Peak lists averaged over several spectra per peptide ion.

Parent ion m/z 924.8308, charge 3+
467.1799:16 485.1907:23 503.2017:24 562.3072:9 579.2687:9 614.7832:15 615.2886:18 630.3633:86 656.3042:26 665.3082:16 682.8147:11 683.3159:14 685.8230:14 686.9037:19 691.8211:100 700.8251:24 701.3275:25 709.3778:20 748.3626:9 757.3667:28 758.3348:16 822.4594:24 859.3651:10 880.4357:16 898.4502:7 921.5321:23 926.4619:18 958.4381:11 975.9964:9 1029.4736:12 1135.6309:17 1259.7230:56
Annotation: 562.3072 is y5, 709.3778 is y6, 822.4594 is y7, 921.5321 is y8, 1259.7230 is y11, 630.3633 is y11++, 686.9037 is y12++, 1135.6309 is y22++, 503.2017 is b5, 758.3348 is b8, 859.3651 is b9, 958.4381 is b10, 1029.4736 is b11, 485.1907 is b5-H2O
Ranking: {"EAQSSPSATVAQATALPQLVLFNSLTK": "90%"}
Mods: none
Formula: C122H202N32O41
Order taken from the database: E1-S5, P6-A8, Q12-A15, P17-L19, N23-K27

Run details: The sample is from Zea mays. Fragmentation method: CID.